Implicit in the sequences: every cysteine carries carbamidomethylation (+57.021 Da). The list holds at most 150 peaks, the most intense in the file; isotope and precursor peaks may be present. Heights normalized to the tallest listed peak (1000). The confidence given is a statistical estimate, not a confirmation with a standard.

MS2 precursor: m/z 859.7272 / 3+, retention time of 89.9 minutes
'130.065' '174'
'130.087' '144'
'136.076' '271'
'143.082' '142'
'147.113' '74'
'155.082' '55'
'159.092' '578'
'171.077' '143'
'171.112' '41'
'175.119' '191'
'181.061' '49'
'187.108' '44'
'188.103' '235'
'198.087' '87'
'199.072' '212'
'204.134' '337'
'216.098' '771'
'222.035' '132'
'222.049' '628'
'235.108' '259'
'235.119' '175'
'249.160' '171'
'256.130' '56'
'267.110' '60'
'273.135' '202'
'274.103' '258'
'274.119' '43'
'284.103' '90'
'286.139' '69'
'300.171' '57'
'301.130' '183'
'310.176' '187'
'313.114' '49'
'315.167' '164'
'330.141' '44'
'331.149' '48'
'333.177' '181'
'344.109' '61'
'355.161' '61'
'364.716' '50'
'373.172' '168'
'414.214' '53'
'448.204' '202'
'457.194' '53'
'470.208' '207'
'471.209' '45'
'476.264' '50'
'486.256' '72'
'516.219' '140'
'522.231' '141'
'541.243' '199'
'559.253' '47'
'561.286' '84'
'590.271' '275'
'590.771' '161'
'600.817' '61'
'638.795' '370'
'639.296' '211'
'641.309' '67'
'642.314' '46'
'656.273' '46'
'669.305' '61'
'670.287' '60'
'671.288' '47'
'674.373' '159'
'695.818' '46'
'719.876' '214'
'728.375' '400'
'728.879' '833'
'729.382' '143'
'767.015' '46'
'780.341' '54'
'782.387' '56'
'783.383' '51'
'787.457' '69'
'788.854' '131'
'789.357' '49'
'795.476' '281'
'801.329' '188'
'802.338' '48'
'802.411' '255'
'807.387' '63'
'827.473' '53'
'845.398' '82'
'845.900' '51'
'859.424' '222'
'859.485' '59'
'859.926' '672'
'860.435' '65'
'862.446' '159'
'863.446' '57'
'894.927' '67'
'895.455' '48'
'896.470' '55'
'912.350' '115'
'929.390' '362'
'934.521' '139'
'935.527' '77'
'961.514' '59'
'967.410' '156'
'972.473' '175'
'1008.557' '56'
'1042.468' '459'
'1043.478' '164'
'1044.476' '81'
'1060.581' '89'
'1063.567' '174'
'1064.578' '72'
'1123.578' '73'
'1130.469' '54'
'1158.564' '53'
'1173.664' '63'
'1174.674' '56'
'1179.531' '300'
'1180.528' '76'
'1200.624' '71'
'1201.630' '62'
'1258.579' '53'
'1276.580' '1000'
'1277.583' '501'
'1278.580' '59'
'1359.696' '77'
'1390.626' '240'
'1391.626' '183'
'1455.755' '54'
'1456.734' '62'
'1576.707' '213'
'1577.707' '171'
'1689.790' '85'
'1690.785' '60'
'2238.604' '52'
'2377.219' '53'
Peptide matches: {"NTNWSDAVLWNPHLQMEACYK": "secure"}
Chemical formula: C114H165N31O34S2
Calculated mass: 2576.1577 Da
Precursor error: +0.8 ppm
Measured neutral mass: 2576.160 Da
Residues whose order the peaks leave open: N1-T2, S5-A7
Interpreted peaks: 130.09 (y1-17) | 136.08 (immonium Y) | 147.11 (y1) | 159.09 (immonium W) | 171.11 (int. AV) | 188.10 (a2) | 198.09 (b2-18) | 199.07 (b2-17) | 216.10 (b2) | 235.12 (int. PH) | 273.14 (int. NW-28) | 274.10 (int. SDA) | 274.12 (int. WS) | 286.14 (int. DAV) | 300.17 (int. LW) | 301.13 (int. NW) | 310.18 (y2) | 313.11 (b3-17) | 330.14 (b3) | 373.17 (int. SDAV) | 414.21 (int. LWN) | 470.21 (y3) | 471.21 (y3 M+1) | 476.26 (int. PHLQ) | 516.22 (b4) | 541.24 (y4) | 590.27 (y9(2+)) | 590.77 (y9(2+) M+1) | 638.80 (y10(2+)) | 639.30 (y10(2+) M+1) | 670.29 (y5) | 671.29 (y5 M+1) | 695.82 (y11(2+)) | 780.34 (y12-17(2+)) | 788.85 (y12(2+)) | 789.36 (y12(2+) M+1) | 801.33 (y6) | 802.34 (y6 M+1) | 845.40 (y13(2+)) | 845.90 (y13(2+) M+1) | 894.93 (y14(2+)) | 929.39 (y7) | 1042.47 (y8) | 1043.48 (y8 M+1) | 1179.53 (y9) | 1180.53 (y9 M+1) | 1258.58 (y10-18) | 1276.58 (y10) | 1277.58 (y10 M+1) | 1278.58 (y10 M+2) | 1390.63 (y11) | 1391.63 (y11 M+1) | 1576.71 (y12) | 1577.71 (y12 M+1) | 1689.79 (y13) | 1690.79 (y13 M+1)
Likely interfering peptide: DFPGTHEFLLLDEGK, charge 2, m/z 859.42; its peaks: 204.13 (y2) | 333.18 (y3) | 448.20 (y4) | 561.29 (y5) | 674.37 (y6) | 787.46 (y7) | 934.52 (y8) | 1044.48 (b9) | 1063.57 (y9) | 1200.62 (y10) | 1455.76 (y13)

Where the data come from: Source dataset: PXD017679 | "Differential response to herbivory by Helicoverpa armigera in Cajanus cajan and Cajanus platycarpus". Sample source (organism): Cajanus cajan. The sample: material: leaf. Proteolytic enzyme: trypsin. Instrument used: Q Exactive HF.